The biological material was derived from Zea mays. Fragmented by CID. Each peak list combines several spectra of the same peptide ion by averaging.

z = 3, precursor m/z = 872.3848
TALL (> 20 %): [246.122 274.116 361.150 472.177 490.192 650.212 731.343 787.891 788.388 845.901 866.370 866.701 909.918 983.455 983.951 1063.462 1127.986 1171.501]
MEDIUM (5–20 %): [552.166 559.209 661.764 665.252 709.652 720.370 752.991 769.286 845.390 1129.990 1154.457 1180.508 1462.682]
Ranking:
1) C[Carbamidomethyl]LSEC[Carbamidomethyl]FEDLPAIC[Carbamidomethyl]YHQC[Carbamidomethyl]VVSK - very strong
Order taken from the database: C1-L2, P10-I12, C13-H15, Q16-K21
Fragment annotation: 720.370 [y6]; 1180.508 [y9]; 731.343 [y12^2+]; 787.891 [y13^2+]; 845.390 [y14^2+]; 909.918 [y15^2+]; 983.455 [y16^2+]; 1063.462 [y17^2+]; 1127.986 [y18^2+]; 1171.501 [y19^2+]; 274.116 [b2]; 361.150 [b3]; 490.192 [b4]; 650.212 [b5]; 1154.457 [b9]; 472.177 [b4-H2O]; 246.122 [a2]; 866.370 [p-H2O^3+]; 866.701 [p-NH3^3+]; 552.166 [C[Carbamidomethyl]FED internal]; 788.388 [y13^2+ 13C]; 845.901 [y14^2+ 13C]; 983.951 [y16^2+ 13C]